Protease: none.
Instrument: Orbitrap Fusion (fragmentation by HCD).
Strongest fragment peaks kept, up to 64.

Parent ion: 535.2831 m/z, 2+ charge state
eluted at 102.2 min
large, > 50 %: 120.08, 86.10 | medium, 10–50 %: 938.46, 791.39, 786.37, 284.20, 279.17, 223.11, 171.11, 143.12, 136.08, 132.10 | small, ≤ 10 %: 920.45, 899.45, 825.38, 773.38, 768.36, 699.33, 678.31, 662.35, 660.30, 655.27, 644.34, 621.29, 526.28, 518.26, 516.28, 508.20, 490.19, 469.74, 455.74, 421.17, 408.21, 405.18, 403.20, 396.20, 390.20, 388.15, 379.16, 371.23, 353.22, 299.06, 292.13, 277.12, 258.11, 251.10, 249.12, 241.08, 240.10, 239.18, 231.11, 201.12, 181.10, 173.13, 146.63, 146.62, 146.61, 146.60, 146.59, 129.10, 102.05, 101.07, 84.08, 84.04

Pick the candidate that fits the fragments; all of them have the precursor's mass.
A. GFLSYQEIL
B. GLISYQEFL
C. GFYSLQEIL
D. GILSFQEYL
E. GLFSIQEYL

GLISYQEFL, option B.

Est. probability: 99%
Interpreted peaks:
| m/z | ion |
|---|---|
| 84.04 | Imm-E-H2O |
| 86.10 | Imm-L/I |
| 101.07 | Imm-Q |
| 102.05 | Imm-E |
| 120.08 | Imm-F |
| 132.10 | y1+ |
| 136.08 | Imm-Y |
| 143.12 | a2+ |
| 171.11 | b2+ |
| 173.13 | int IS-CO |
| 201.12 | int IS |
| 223.11 | int SY-CO |
| 240.10 | int QE-H2O |
| 249.12 | int EF-CO |
| 251.10 | int SY |
| 258.11 | int QE |
| 277.12 | int EF |
| 279.17 | y2+ |
| 284.20 | b3+ |
| 292.13 | int YQ |
| 353.22 | b4-H2O+ |
| 371.23 | b4+ |
| 379.16 | int SYQ |
| 390.20 | y3-H2O+ |
| 405.18 | int QEF |
| 408.21 | y3+ |
| 421.17 | int YQE |
| 508.20 | int SYQE |
| 516.28 | b5-H2O+ |
| 518.26 | y4-H2O+ |
| 526.28 | parent-H2O++ |
| 644.34 | b6-H2O+ |
| 662.35 | b6+ |
| 699.33 | y5+ |
| 768.36 | y6-H2O+ |
| 773.38 | b7-H2O+ |
| 786.37 | y6+ |
| 791.39 | b7+ |
| 899.45 | y7+ |
| 920.45 | b8-H2O+ |
| 938.46 | b8+ |